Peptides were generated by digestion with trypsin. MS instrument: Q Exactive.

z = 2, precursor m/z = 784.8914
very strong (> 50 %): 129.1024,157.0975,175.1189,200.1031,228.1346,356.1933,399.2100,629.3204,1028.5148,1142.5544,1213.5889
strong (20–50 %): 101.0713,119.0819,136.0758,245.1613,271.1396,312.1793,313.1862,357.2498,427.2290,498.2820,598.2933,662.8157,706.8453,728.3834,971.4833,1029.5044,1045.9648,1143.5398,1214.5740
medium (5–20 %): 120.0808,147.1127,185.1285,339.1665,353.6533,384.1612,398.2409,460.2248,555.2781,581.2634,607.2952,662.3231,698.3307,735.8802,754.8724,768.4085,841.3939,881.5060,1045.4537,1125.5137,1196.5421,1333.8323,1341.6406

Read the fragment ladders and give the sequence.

Taking the precursor at m/z 784.8914 with its charge of 2+, we get a neutral mass of 1567.768 Da.

y series | from C-terminus | start H2O + H+ (19.018):
y1 175.1189: +156.1011 = R
y2 312.1793: +137.0604 = H
y3 399.2100: +87.0307 = S
y4 498.2820: +99.0720 = V
y5 629.3204: +131.0384 = M
y6 728.3834: +99.0630 = V
y8 971.4833: +243.0999 = a gap, perhaps D + Q, or E + N, or G + W
y9 1028.5148: +57.0315 = G
y10 1142.5544: +114.0396 = N
y11 1213.5889: +71.0345 = A
y12 1341.6406: +128.0517 = Q
End of the y ladder to MH+: 227.13 = a gap, perhaps A + R, or L/I + N, or Q + V

With a proton (1.007) as the starting point, the b ladder from the N-terminus reads:
b 157.0975: +156.0902 = a gap, perhaps R, or G + V
b 228.1346: +71.0371 = A
b 356.1933: +128.0587 = Q
b 427.2290: +71.0357 = A
b 598.2933: +171.0643 = a gap, perhaps G + N
b 841.3939: +243.1006 = a gap, perhaps D + Q, or E + N, or G + W

That gives <156.0902>AQANG<243.1006>VMVSHR; these steps do not settle the rest.

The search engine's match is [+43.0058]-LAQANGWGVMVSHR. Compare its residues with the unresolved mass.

The gap of 156.0902 is [+43.0058]-L, calculated 156.090.
The gap of 243.1006 is WG, calculated 243.101.
Whole peptide: calculated 1567.768 Da, measured 1567.768.

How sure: fairly high, 90%
Peak annotations:
157.0975 → b1
629.3204 → y5
1142.5544 → y10
1213.5889 → y11
1028.5148 → y9
399.2100 → y3
228.1346 → b2
129.1024 → a1
200.1031 → int(AQ)
356.1933 → b3
175.1189 → y1
971.4833 → y8
101.0713 → immonium Q
598.2933 → b6
498.2820 → y4
728.3834 → y6
427.2290 → b4
312.1793 → y2
706.8453 → y13²⁺
271.1396 → int(AQA)
662.8157 → y12-NH3²⁺
662.3231 → y12-H2O²⁺
339.1665 → b3-NH3
1341.6406 → y12
698.3307 → y13-NH3²⁺
607.2952 → y11²⁺
1125.5137 → y10-NH3
581.2634 → b6-NH3
841.3939 → b8